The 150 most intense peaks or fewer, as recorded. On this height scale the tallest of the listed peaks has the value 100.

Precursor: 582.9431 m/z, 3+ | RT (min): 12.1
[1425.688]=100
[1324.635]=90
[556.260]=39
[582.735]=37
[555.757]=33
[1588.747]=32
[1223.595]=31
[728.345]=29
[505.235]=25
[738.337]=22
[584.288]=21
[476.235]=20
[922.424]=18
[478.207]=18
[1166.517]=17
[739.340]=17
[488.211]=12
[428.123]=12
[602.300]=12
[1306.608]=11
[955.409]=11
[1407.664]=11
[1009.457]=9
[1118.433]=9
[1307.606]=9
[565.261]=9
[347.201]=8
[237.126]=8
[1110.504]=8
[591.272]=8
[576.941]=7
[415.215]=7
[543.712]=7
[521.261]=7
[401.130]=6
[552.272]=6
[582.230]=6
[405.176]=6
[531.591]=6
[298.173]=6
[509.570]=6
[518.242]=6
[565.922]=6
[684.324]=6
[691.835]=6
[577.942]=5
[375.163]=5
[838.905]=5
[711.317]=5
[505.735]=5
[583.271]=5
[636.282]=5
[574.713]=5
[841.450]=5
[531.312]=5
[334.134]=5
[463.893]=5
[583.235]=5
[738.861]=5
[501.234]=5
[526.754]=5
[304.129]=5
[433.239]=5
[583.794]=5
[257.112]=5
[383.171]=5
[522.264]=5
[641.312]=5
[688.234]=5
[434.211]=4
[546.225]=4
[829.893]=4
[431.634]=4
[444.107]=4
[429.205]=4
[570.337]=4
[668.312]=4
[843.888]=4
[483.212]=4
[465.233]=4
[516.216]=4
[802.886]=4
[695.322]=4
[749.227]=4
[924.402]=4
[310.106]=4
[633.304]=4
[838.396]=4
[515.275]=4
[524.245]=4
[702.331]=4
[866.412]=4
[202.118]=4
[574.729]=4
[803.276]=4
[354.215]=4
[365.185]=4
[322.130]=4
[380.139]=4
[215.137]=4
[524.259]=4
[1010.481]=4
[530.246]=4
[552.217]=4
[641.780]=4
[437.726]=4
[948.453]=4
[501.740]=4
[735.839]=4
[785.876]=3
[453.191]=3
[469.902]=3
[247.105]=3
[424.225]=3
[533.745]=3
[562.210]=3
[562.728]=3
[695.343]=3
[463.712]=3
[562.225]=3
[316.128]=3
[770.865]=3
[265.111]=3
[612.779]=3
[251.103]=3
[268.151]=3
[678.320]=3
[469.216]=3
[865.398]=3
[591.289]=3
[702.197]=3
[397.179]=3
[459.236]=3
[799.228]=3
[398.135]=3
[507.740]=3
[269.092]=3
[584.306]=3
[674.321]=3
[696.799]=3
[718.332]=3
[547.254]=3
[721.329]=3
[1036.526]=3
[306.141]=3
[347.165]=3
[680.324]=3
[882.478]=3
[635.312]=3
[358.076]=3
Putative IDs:
  ASYTTLTSGHHLMGDR - near certain
Theoretical neutral mass: 1745.8155 Da
Precursor error: -4.6 ppm
Share of listed intensity explained: 46%
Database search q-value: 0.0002
Source protein: Uncharacterized protein (Amuc_0435, B2UNG1)
Protein positions: 94-109
Species: Akkermansia muciniphila
Observed mass: 1745.807 Da
Specificity: one end was not made by the enzyme
Order not fixed by the main ion series: G14-R16
Marked peaks: 347.165 is y3, 478.207 is y4, 591.289 is y5, 728.345 is y6, 865.398 is y7, 922.424 is y8, 1009.457 is y9, 505.235 is y9++, 1110.504 is y10, 555.757 is y10++, 1223.595 is y11, 1324.635 is y12, 1425.688 is y13, 1588.747 is y14, 838.396 is y15++, 635.312 is b12++, 711.317 is y6-NH3, 547.254 is y10-NH3++, 1306.608 is y12-H2O, 1407.664 is y13-H2O, 785.876 is y14-H2O++, 829.893 is y15-NH3++, 304.129 is b3-H2O, 405.176 is b4-H2O, 501.234 is b10-H2O++, 691.835 is b13-H2O++, 576.941 is prec-H2O+++, 215.137 is int. TL, 251.103 is int. SY, 501.740 is b10-H2O++ M+1, 505.735 is y9++ M+1, 556.260 is y10++ M+1, 838.905 is y15++ M+1, 1307.606 is y12-H2O M+1

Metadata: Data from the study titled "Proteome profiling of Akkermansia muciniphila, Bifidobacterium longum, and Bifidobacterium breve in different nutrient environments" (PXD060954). The biological material was derived from Akkermansia muciniphila ATCC BAA-835. Recorded for this sample: strain: ATCC BAA-835; treatment: monoculture; medium: BHI base medium; material: cell pellet; time: 24 h. The peptides come from proteins digested with trypsin. What were the spectra measured on? timsTOF Pro.